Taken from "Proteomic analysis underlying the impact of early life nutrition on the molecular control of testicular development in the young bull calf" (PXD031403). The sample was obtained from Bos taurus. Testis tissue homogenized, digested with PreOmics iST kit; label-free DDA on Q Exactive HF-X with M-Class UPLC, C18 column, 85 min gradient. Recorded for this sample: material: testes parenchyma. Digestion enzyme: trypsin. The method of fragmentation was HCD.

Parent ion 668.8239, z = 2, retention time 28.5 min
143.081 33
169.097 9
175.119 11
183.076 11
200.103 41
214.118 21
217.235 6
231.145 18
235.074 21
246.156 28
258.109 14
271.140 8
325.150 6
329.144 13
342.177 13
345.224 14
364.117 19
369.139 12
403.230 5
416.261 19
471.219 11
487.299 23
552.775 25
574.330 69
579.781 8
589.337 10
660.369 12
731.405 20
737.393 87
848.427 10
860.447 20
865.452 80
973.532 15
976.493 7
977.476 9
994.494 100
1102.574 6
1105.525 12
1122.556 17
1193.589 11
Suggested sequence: M(ox)SELEAASVQQK, strong, 90%
Molecular formula: C54H93N15O22S; Monoisotopic mass: 1335.6340 Da; Matched intensity: 14%; Cleavages seen: 6 of 11; Neutral mass: 1335.633 Da
Marked peaks:
235.074,b2
364.117,b3
403.230,y3
660.369,y6
731.405,y7
860.447,y8
973.532,y9
1102.574,y10
Probable co-eluting peptide: AAAQEQYSAAVAR (2+), giving b2 143.081, y1 175.119, b3 214.118, y2 246.156, b4 342.177, y3 345.224, y4 416.261, b5 471.219, y5 487.299, y6 574.330, y7 737.393, y8 865.452, y9 994.494, y10 1122.556, y11 1193.589